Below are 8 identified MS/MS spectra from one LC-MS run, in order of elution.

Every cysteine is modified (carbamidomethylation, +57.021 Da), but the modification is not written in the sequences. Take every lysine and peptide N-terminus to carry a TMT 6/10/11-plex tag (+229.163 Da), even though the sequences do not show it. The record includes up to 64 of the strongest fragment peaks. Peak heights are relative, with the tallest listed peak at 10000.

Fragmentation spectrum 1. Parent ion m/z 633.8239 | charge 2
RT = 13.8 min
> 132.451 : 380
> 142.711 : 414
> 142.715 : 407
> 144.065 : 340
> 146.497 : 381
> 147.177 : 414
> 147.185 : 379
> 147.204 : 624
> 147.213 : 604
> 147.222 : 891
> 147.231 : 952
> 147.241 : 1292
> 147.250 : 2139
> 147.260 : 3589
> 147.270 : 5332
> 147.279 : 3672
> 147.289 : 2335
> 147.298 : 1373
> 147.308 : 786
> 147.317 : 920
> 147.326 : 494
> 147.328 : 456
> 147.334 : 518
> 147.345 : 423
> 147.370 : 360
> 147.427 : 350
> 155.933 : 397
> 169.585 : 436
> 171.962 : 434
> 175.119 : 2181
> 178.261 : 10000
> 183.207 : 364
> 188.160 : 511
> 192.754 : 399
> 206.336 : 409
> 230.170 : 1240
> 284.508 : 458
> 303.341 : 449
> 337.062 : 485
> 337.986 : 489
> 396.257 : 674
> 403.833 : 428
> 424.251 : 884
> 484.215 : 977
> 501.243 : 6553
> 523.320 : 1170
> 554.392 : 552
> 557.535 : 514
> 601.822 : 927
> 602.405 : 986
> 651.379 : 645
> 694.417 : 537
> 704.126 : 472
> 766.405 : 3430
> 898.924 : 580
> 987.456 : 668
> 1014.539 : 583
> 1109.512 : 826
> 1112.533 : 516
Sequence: GHVQDPNDR
Conf.: fairly high
Monoisotopic mass: 1265.6316 Da
Ion assignments: 175.119 y1, 501.243 y4, 424.251 b2, 523.320 b3, 651.379 b4, 766.405 b5, 484.215 y4-NH3, 396.257 a2, 230.170 whole tag

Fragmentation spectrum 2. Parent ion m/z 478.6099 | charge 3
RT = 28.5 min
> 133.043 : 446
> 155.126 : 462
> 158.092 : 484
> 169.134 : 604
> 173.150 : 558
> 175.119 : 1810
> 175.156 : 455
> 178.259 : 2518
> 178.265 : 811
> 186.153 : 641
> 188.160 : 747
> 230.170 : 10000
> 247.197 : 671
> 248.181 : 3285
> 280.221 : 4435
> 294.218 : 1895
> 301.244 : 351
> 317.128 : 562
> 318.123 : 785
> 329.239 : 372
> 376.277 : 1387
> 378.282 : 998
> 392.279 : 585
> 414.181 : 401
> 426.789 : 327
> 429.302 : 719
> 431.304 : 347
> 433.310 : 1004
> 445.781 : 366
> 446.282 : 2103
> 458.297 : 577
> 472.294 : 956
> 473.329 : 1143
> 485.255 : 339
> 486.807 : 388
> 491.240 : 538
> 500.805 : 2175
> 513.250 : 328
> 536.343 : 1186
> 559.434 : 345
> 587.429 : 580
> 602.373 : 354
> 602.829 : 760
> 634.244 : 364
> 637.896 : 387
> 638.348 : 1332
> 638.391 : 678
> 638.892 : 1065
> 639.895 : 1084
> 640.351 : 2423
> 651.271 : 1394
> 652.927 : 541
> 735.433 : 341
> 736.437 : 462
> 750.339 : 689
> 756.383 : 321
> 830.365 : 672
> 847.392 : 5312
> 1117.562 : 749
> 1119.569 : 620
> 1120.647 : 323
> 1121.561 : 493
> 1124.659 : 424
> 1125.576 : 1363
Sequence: KPVCGVCR
Conf.: high
Monoisotopic mass: 1432.8049 Da
Ion assignments: 175.119 y1, 491.240 y4, 651.271 y5, 750.339 y6, 847.392 y7, 587.429 b1, 294.218 b1 2+, 392.279 b3 2+, 472.294 b4 2+, 500.805 b5 2+, 158.092 y1-NH3, 318.123 y2-NH3, 634.244 y5-NH3, 830.365 y7-NH3, 559.434 a1, 317.128 int VCG, 414.181 int PVCG, 513.250 int PVCGV, 133.043 imm(C(cam)), 230.170 whole tag

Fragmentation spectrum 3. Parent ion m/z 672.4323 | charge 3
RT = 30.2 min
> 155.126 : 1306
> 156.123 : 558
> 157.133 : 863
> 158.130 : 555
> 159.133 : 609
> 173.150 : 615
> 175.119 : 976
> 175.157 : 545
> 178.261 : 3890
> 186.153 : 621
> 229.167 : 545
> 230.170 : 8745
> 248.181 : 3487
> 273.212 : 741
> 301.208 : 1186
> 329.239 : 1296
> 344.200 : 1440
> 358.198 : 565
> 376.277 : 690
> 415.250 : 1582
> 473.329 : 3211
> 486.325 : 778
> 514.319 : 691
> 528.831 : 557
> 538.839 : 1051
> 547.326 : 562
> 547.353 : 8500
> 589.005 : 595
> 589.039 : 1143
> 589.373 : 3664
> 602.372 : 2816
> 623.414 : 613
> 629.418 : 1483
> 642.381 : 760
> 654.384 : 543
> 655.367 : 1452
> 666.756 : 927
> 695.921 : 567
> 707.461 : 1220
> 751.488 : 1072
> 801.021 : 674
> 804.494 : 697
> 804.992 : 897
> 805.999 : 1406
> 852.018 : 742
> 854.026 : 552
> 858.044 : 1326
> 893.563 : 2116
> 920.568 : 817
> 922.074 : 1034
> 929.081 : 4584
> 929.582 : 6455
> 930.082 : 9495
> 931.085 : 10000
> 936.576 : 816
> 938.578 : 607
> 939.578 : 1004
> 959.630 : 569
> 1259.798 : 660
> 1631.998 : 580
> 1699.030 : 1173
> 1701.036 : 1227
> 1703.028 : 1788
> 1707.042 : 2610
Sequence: ANVGAGKKPKE
Conf.: fairly high
Monoisotopic mass: 2014.2710 Da
Ion assignments: 602.372 y3, 959.630 y4, 751.488 y8 2+, 801.021 y9 2+, 858.044 y10 2+, 301.208 b1, 415.250 b2, 514.319 b3, 642.381 b5, 528.831 b7 2+, 707.461 b8 2+, 273.212 a1, 486.325 a3, 666.756 p-NH3 3+, 230.170 whole tag

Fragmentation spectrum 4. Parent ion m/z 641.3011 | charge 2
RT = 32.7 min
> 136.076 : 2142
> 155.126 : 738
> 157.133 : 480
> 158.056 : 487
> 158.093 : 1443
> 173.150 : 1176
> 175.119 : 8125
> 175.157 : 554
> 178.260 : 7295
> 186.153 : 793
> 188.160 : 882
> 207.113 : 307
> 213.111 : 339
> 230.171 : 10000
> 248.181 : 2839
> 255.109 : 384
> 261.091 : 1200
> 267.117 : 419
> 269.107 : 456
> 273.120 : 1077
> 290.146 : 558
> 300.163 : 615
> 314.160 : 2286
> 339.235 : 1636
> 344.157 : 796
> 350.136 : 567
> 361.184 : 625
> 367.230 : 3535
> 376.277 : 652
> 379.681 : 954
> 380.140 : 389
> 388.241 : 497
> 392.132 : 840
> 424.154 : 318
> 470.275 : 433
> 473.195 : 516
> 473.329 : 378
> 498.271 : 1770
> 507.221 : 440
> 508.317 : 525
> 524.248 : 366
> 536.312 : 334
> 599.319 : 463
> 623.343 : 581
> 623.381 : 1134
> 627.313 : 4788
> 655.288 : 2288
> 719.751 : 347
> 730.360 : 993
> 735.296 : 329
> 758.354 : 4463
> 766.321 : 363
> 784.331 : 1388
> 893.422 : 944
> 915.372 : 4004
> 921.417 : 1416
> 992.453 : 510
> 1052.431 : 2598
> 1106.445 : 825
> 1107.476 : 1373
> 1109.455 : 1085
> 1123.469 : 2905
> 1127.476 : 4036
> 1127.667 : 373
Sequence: HMEMYADR
Conf.: high
Monoisotopic mass: 1280.5845 Da
Ion assignments: 175.119 y1, 290.146 y2, 361.184 y3, 524.248 y4, 655.288 y5, 784.331 y6, 915.372 y7, 367.230 b1, 498.271 b2, 627.313 b3, 758.354 b4, 379.681 b4 2+, 921.417 b5, 992.453 b6, 1107.476 b7, 158.093 y1-NH3, 273.120 y2-NH3, 344.157 y3-NH3, 507.221 y4-NH3, 766.321 y6-H2O, 339.235 a1, 470.275 a2, 599.319 a3, 730.360 a4, 893.422 a5, 261.091 int ME, 350.136 int YAD, 392.132 int MEM, 424.154 int EMY, 136.076 imm(Y), 230.171 whole tag

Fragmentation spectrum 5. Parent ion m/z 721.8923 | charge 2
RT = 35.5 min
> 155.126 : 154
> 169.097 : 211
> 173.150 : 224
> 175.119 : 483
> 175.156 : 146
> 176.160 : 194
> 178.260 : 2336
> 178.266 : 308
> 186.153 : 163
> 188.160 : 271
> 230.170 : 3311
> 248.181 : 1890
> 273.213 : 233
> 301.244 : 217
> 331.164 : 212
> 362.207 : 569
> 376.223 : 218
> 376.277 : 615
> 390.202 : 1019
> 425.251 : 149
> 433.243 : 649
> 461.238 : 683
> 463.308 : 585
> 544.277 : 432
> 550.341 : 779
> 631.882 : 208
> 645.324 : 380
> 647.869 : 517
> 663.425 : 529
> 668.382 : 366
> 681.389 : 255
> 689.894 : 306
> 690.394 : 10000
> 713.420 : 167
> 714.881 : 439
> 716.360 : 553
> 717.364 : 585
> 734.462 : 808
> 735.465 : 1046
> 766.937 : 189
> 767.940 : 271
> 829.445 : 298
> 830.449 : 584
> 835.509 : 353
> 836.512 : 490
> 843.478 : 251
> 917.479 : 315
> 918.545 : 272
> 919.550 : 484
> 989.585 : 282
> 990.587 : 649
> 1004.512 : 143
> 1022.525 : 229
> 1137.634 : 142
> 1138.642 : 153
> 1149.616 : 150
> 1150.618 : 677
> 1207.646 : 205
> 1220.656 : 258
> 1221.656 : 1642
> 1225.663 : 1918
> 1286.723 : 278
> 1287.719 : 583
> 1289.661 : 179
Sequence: CAM(+15.99)TALSSK
Conf.: high
Monoisotopic mass: 1441.7675 Da
Ion assignments: 376.277 y1, 463.308 y2, 550.341 y3, 663.425 y4, 734.462 y5, 835.509 y6, 390.202 b1, 461.238 b2, 918.545 y7-CH4SO, 989.585 y8-CH4SO, 544.277 b3-CH4SO, 645.324 b4-CH4SO, 716.360 b5-CH4SO, 829.445 b6-CH4SO, 362.207 a1, 433.243 a2, 689.894 p-CH4SO 2+, 230.170 whole tag

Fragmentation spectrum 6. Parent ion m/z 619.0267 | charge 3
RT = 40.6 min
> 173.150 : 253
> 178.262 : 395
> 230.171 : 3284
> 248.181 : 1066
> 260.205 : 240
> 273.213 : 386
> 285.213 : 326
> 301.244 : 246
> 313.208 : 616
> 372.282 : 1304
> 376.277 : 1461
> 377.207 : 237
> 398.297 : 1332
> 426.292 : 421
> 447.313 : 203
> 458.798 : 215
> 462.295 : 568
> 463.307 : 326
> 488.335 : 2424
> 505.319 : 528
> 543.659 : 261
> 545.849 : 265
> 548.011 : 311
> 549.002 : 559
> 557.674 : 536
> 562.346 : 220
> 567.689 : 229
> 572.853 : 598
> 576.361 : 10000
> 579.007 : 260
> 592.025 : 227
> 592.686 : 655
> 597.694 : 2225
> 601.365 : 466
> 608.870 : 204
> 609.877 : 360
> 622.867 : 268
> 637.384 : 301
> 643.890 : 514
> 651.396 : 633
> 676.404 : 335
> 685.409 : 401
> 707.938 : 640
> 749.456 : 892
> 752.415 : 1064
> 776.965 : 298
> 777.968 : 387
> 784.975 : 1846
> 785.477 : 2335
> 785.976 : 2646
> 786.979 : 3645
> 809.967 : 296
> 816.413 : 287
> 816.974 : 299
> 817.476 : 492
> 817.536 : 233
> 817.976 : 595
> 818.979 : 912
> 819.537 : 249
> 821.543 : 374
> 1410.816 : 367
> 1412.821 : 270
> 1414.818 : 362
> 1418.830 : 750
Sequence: M(+15.99)IM(+15.99)QDKLEK
Conf.: fairly high
Monoisotopic mass: 1854.0563 Da
Ion assignments: 376.277 y1, 505.319 y2, 488.335 y4 2+, 545.849 y5 2+, 609.877 y6 2+, 377.207 b1, 426.292 b2-CH4SO, 816.413 b5-CH4SO, 462.295 a2, 597.694 p-CH4SO 3+, 230.171 whole tag

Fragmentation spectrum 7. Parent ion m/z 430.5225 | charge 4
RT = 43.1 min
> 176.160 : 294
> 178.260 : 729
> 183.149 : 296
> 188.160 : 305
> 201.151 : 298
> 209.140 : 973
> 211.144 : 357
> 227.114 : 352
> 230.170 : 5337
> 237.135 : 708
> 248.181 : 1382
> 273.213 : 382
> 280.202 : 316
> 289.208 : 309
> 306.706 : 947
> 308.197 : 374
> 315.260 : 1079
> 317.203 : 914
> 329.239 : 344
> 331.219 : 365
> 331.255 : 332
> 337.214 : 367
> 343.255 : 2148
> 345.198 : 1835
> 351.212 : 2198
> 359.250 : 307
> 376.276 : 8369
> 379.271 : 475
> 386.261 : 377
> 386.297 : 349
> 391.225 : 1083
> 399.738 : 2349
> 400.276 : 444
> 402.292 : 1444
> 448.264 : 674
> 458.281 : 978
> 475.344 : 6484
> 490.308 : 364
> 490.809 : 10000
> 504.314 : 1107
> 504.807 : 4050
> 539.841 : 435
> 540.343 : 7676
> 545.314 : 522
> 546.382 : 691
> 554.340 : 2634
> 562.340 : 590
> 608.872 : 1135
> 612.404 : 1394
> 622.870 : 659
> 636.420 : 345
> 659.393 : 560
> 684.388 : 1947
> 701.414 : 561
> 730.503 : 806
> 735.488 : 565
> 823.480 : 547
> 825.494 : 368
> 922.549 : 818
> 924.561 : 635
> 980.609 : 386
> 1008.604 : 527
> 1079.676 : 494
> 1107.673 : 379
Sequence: DISRPPLVHVK
Conf.: high
Monoisotopic mass: 1718.0609 Da
Ion assignments: 376.276 y1, 475.344 y2, 612.404 y3, 306.706 y3 2+, 345.198 b1, 458.281 b2, 545.314 b3, 701.414 b4, 351.212 b4 2+, 399.738 b5 2+, 448.264 b6 2+, 1008.604 b7, 504.807 b7 2+, 1107.673 b8, 554.340 b8 2+, 622.870 b9 2+, 359.250 y1-NH3, 684.388 b4-NH3, 391.225 b5-NH3 2+, 317.203 a1, 980.609 a7, 1079.676 a8, 183.149 int PL-CO, 209.140 int VH-CO, 211.144 int PL, 237.135 int VH, 308.197 int PPL, 230.170 whole tag

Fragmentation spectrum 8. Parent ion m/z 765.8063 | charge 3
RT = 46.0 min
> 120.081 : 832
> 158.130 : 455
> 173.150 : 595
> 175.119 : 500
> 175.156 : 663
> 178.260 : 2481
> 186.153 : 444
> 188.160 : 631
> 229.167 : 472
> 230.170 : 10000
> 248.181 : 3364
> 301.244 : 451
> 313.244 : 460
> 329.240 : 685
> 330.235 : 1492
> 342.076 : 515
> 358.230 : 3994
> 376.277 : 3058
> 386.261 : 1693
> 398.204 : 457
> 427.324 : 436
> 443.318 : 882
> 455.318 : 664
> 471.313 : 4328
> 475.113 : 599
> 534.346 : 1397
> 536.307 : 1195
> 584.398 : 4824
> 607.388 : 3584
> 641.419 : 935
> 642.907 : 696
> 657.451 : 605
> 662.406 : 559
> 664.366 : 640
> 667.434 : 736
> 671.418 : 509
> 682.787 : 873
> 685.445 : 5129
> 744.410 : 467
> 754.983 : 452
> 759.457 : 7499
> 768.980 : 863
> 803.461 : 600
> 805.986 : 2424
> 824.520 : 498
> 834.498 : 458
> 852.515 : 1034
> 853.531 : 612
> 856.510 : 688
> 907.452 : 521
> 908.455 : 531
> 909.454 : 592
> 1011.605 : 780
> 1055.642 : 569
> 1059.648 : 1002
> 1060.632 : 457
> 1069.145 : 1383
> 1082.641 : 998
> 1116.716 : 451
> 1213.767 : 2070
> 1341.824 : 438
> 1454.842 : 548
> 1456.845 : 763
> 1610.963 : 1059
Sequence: QLLTPATGAPKPQGTK
Conf.: high
Monoisotopic mass: 2294.3931 Da
Ion assignments: 376.277 y1, 534.346 y3, 662.406 y4, 759.457 y5, 1116.716 y6, 1213.767 y7, 607.388 y7 2+, 642.907 y8 2+, 1341.824 y9, 671.418 y9 2+, 1610.963 y12, 805.986 y12 2+, 856.510 y13 2+, 358.230 b1, 471.313 b2, 584.398 b3, 685.445 b4, 853.531 b6, 1011.605 b8, 1082.641 b9, 768.980 b11 2+, 667.434 b4-H2O, 330.235 a1, 443.318 a2, 657.451 a4, 398.204 int PATGA, 427.324 int PK-CO, 455.318 int PK, 230.170 whole tag

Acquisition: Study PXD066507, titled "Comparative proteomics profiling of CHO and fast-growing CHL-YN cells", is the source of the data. Derived from Cricetulus griseus. Experimental condition: tmt channels: CHO-K1-IgG cells, CHL-YN-IgG cells, lung tissue (triplicates); fraction: 24. The protease here was trypsin. The peptide ions were fragmented by HCD; the mass spectrometer was Orbitrap Fusion Lumos.